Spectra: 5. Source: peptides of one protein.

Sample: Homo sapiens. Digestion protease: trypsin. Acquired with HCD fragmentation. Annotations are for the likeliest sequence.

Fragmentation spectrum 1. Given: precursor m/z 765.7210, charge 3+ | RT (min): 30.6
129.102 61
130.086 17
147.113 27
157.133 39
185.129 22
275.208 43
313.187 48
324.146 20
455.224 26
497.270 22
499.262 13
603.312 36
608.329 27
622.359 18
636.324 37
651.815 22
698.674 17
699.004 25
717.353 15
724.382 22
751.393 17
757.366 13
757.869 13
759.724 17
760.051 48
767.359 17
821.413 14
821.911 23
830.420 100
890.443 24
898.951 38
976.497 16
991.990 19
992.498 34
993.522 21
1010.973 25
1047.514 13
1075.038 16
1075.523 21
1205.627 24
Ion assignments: 147.11 y1+, 275.21 y2+, 622.36 y5+, 751.39 y6+, 497.27 y8++, 1205.63 y10+, 603.31 y10++, 724.38 y12++, 830.42 y14++, 898.95 y15++, 991.99 y16++, 185.13 b2+, 313.19 b3+, 499.26 b4+, 636.32 b5+, 976.50 b8+, 651.82 b11++, 1010.97 b17++, 1075.04 b18++, 129.10 y1-H2O+, 130.09 y1-NH3+, 821.41 y14-H2O++, 821.91 y14-NH3++, 890.44 y15-NH3++, 1047.51 y17-NH3++, 157.13 a2+, 608.33 a5+, 759.72 precursor-H2O+++, 760.05 precursor-NH3+++, 324.15 int. WH, 455.22 int. PDKN, 992.50 y16++ iso1
Interpretation: ALQWHPDKNPDNKEFAEKK (0.99)

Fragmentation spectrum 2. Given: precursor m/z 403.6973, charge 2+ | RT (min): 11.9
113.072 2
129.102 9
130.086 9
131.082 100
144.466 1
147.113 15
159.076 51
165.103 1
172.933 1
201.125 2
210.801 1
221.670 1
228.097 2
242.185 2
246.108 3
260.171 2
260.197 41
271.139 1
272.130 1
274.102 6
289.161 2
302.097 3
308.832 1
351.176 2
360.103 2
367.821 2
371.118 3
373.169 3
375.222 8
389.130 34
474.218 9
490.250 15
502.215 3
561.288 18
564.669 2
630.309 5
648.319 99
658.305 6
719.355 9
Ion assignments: 147.11 y1+, 260.20 y2+, 375.22 y3+, 490.25 y4+, 561.29 y5+, 648.32 y6+, 719.36 y7+, 159.08 b2+, 246.11 b3+, 129.10 y1-H2O+, 130.09 y1-NH3+, 242.19 y2-H2O+, 630.31 y6-H2O+, 351.18 y7-H2O++, 228.10 b3-H2O+, 131.08 a2+, 274.10 int. SAD, 302.10 int. ADD, 389.13 int. SADD
Interpretation: SASADDIK (0.99)

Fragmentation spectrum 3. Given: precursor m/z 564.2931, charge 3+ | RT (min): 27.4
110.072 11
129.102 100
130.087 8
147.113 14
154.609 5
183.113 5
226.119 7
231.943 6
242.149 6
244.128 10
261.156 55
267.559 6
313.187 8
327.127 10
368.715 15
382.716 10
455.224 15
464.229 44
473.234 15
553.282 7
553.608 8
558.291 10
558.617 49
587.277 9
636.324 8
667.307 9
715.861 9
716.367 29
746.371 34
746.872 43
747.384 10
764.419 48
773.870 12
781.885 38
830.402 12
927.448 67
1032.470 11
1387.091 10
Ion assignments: 147.11 y1+, 261.16 y2+, 473.23 y4+, 587.28 y5+, 830.40 y7+, 927.45 y8+, 464.23 y8++, 746.37 y12++, 781.89 y13++, 764.42 b6+, 382.72 b6++, 715.86 b12++, 129.10 y1-H2O+, 130.09 y1-NH3+, 244.13 y2-NH3+, 455.22 y4-H2O+, 183.11 b2-NH3+, 747.38 b6-NH3+, 558.29 precursor-H2O+++, 558.62 precursor-NH3+++, 242.15 int. LQ, 313.19 int. ALQ, 327.13 int. NPD, 667.31 int. PDKNPD, 110.07 immonium H, 746.87 y12++ iso1
Interpretation: KALQWHPDKNPDNK (0.99)

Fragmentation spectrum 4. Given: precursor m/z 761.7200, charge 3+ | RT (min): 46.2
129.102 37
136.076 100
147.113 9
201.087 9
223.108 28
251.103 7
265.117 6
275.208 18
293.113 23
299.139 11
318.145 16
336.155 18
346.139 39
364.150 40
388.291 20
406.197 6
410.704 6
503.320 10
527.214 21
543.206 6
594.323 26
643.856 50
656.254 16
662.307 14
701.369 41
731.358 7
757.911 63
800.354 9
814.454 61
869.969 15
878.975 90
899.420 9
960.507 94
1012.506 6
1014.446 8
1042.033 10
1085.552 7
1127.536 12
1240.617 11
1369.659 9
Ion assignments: 147.11 y1+, 275.21 y2+, 388.29 y3+, 503.32 y4+, 594.32 y11++, 643.86 y12++, 701.37 y13++, 757.91 y14++, 814.45 y15++, 878.98 y16++, 960.51 y17++, 1042.03 y18++, 1085.55 y19++, 201.09 b2+, 364.15 b3+, 527.21 b4+, 656.25 b5+, 129.10 y1-H2O+, 869.97 y16-H2O++, 346.14 b3-H2O+, 336.16 a3+, 223.11 int. SY-CO, 251.10 int. SY, 265.12 int. YE-CO, 293.11 int. YE, 406.20 int. YEI, 543.21 int. SYYE, 136.08 immonium Y
Interpretation: (ac)-ASYYEILDVPRSASADDIKK (0.99)

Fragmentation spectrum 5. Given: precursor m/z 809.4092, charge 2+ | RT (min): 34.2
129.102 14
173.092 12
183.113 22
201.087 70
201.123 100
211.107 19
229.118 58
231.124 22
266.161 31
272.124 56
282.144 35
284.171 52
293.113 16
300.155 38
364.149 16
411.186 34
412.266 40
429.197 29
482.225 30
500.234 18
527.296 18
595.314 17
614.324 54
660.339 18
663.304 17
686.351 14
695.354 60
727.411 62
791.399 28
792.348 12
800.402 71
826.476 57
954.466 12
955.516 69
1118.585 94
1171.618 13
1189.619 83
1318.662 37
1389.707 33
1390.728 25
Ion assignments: 284.17 y2+, 412.27 y3+, 527.30 y4+, 614.32 y5+, 727.41 y6+, 826.48 y7+, 955.52 y8+, 1118.59 y9+, 1189.62 y10+, 595.31 y10++, 1318.66 y11+, 1389.71 y12+, 695.35 y12++, 229.12 b2+, 300.16 b3+, 429.20 b4+, 500.23 b5+, 663.30 b6+, 792.35 b7+, 129.10 y1-H2O+, 266.16 y2-H2O+, 1171.62 y10-H2O+, 686.35 y12-H2O++, 211.11 b2-H2O+, 282.14 b3-H2O+, 411.19 b4-H2O+, 482.23 b5-H2O+, 201.12 a2+, 800.40 precursor-H2O++, 173.09 int. AE-CO, 201.09 int. AE, 272.12 int. AEA, 293.11 int. YE, 364.15 int. EAY
Interpretation: EVAEAYEVLSDKHK (0.99)

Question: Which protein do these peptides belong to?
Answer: DnaJ homolog subfamily B member 2 (DNAJB2, P25686).

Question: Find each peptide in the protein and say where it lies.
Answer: ASYYEILDVPRSASADDIKK (2-21), SASADDIK (13-20), KALQWHPDKNPDNK (26-39), ALQWHPDKNPDNKEFAEKK (27-45), EVAEAYEVLSDKHK (48-61).

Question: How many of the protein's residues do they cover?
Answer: In residues: 54 of 324, or 17%.